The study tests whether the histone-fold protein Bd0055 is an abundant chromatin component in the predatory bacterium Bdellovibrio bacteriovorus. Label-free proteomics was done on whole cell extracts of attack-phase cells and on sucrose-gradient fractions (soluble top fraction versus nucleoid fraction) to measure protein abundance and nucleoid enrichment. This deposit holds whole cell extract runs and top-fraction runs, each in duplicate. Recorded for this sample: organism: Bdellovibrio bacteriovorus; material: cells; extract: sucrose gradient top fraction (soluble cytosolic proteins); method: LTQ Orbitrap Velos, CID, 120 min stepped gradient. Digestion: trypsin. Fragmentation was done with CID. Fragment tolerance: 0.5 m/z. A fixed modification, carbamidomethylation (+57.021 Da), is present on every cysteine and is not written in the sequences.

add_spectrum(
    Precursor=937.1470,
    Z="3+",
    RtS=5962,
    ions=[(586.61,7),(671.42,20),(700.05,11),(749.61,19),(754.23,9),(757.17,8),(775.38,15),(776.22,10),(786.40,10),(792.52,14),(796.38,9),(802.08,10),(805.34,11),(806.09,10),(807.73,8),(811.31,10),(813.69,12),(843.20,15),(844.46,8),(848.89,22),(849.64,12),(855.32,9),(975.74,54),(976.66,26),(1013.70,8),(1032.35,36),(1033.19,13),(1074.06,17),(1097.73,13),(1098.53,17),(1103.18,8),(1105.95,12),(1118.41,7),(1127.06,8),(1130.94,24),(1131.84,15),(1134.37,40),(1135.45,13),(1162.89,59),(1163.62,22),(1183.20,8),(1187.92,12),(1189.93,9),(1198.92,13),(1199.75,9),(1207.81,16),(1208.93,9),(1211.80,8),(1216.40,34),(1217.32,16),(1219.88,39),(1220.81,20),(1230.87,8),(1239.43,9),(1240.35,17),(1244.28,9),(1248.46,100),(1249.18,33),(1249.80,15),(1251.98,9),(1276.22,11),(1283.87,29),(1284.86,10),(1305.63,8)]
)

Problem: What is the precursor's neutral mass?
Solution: That works out to 2808.419 Da: (m/z − 1.00728) × 3.

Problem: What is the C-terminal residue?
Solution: Lysine (K).

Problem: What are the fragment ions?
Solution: 671.42: y7 | 786.40: y8 | 586.61: y11++ | 700.05: y13++ | 749.61: y14++ | 975.74: y18++ | 1032.35: y19++ | 1105.95: y20++ | 1134.37: y21++ | 1162.89: y22++ | 1219.88: y23++ | 1198.92: b23++ | 1283.87: b25++ | 1248.46: y24++ or b24++

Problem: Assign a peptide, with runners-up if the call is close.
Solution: NSLGNGGM(+15.99)LSVHEVLIRDDDSAVVAPK, 0.99